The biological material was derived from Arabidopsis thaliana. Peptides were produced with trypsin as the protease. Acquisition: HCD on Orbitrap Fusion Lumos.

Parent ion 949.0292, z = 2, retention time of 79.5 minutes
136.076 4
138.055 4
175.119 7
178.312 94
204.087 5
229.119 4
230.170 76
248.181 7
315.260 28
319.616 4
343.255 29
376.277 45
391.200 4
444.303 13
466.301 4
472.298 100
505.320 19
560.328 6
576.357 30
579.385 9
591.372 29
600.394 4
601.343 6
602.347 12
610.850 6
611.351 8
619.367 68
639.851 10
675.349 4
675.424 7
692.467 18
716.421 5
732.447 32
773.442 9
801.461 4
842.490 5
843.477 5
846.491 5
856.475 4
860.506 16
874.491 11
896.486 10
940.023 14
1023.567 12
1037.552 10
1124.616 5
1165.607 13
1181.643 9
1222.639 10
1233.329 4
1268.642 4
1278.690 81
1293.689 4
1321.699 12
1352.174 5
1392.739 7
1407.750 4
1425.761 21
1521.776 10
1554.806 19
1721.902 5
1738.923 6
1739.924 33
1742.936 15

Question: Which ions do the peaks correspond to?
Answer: y1 +K[TMT6plex] (376.277) | y2 +E (505.320) | y3 +A (576.357) | y4 +V (675.424) | y5 +G (732.447) | y6 +Q (860.506) | y7 +Y (1023.567) | y8 +T (1124.616) | y9 +G (1181.643) | y10 +P (1278.690) | y10^2 (639.851) | y11 +F (1425.761) | y12 +E (1554.806) | b1 +[TMT6plex]-I (343.255) | b2 +E (472.298) | b3 +F (619.367) | b4 +P (716.421) | b5 +G (773.442) | b6 +T (874.491) | b7 +Y (1037.552) | b8 +Q (1165.607) | b9 +G (1222.639) | b10 +V (1321.699) | b11 +A (1392.739) | b12 +E (1521.776) | y6-18 (842.490) | y6-17 (843.477) | y11-18 (1407.750) | b6-18 (856.475) | a1 (315.260) | a2 (444.303) | a3 (591.372) | a6 (846.491) | parent-18^2 (940.023) | Y immonium (136.076) | whole tag (230.170)

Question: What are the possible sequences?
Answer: [TMT6plex]-IEFPGTYQGVAEK[TMT6plex], near certain, 99%

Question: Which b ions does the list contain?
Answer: b1, b2, b3, b4, b5, b6, b7, b8, b9, b10, b11 and b12.

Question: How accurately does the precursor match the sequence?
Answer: Calculation gives m/z 949.0272, hence an error of +2.1 ppm.

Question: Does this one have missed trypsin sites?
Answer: Count: 0.

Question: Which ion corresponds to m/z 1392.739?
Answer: The ion b11 gives the peak at m/z 1392.739; it corresponds to the first 11 residues (IEFPGTYQGVA), charge 1+.